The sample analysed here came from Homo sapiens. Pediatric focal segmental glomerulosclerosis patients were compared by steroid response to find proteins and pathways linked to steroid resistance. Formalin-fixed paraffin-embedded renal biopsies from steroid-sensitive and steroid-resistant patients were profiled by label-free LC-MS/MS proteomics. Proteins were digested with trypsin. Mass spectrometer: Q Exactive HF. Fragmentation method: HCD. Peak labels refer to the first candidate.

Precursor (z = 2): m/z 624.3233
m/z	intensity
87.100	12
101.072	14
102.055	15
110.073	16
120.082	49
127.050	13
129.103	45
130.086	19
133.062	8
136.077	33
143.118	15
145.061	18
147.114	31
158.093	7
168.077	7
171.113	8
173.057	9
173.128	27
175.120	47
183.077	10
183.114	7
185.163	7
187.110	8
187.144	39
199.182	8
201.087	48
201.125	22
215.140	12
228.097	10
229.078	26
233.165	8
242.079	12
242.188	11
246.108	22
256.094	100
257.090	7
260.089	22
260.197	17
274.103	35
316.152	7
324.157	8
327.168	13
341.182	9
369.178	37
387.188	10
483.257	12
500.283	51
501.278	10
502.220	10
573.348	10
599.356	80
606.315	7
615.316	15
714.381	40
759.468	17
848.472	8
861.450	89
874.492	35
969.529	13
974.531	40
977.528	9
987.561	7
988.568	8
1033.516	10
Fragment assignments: 256.094 is b2-H2O, 861.450 is y7, 599.356 is y5, 500.283 is y4, 120.082 is F immonium, 175.120 is y1, 714.381 is y6, 974.531 is y8, 187.144 is int TI-CO, 369.178 is b3-H2O, 274.103 is b2, 246.108 is a2, 145.061 is a1, 615.316 is p-H2O^2, 102.055 is E immonium, 483.257 is y4-NH3, 215.140 is int TI, 387.188 is b3, 173.057 is b1, 158.093 is y1-NH3
Proposed peptide: (cam)-DTIFDVPVER (prob. 80%) / D(cam)TIFDVPVER (prob. 5%)
Positional isomers that this scan does not fully resolve.
Protein: Gamma-butyrobetaine dioxygenase (BBOX1, O75936)
Position in protein: 297-306
Species: Homo sapiens
Precursor neutral mass: 1246.632 Da